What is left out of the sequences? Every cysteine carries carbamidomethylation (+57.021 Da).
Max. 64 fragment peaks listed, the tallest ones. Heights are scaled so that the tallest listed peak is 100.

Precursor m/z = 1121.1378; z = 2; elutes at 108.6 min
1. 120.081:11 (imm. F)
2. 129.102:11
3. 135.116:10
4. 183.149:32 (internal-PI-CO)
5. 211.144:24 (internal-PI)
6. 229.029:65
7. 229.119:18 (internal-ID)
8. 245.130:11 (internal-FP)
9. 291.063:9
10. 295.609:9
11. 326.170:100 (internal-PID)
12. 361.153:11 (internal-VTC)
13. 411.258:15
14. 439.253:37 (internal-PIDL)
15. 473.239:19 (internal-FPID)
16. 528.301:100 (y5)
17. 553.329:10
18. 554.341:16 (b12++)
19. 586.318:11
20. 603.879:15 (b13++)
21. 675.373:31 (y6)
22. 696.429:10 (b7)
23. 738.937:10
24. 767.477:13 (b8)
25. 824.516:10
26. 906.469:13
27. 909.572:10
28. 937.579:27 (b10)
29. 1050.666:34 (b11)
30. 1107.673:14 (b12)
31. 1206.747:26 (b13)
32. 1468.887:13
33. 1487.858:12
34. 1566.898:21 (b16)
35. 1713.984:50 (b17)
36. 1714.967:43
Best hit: KLINGGIAGLIGVTCVFPIDLA
Est. probability: 90%
Modified residues: only the fixed ones; Molecular formula: C103H173N25O28S; Theoretical neutral mass: 2240.2603 Da; Error: +0.4 ppm; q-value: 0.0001; Protein's organism: Homo sapiens; Precursor neutral mass: 2240.261 Da; Order not shown by the fragments: K1-I7, G9-L10, T14-V16, P18-A22

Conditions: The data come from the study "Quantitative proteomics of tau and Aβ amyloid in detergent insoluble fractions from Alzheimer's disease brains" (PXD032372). Material from Homo sapiens was analysed. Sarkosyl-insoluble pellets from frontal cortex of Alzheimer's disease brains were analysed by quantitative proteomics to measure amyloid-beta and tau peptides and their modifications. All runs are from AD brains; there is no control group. Sample conditions: material: frontal cortex; clinical group: Alzheimer's disease. Digestion enzyme: Lys-N. Tandem mass spectra were obtained on Orbitrap Eclipse by means of HCD fragmentation.